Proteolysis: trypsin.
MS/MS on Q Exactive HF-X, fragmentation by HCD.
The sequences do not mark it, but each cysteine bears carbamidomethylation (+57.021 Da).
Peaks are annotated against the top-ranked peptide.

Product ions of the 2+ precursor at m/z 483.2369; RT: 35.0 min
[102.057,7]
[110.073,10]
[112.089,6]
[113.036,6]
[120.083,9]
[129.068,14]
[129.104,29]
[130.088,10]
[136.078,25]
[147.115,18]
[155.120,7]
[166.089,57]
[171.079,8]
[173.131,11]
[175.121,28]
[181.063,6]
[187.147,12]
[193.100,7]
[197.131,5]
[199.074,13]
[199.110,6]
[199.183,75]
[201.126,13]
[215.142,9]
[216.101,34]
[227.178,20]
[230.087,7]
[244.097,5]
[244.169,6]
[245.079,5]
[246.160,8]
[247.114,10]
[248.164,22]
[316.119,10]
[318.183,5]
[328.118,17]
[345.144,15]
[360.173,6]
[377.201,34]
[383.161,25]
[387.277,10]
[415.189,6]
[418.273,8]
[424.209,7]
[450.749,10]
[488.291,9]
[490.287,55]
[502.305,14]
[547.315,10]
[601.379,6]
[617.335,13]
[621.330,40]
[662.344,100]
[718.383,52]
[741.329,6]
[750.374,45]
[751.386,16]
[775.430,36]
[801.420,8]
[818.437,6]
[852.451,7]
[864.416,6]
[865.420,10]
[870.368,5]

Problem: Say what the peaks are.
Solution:
* 102.057 = E immonium
* 112.089 = R-NH3 immonium
* 175.121 = y1
* 199.074 = b2-NH3
* 216.101 = b2
* 246.160 = y2
* 328.118 = b3-NH3
* 345.144 = b3
* 360.173 = y3-NH3
* 377.201 = y3
* 490.287 = y4
* 621.330 = y5
* 750.374 = y6
* 864.416 = y7

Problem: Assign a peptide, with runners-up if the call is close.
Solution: TNEMIMAR
Posterior probability: 99%
Could also be: none in contention
Probably co-isolated: VM(+15.99)TDDVIR, charge 2, m/z 482.75; its peaks: b2 247.114, y3 387.277, y4 502.305, y5 617.335, y6 718.383, y7 865.420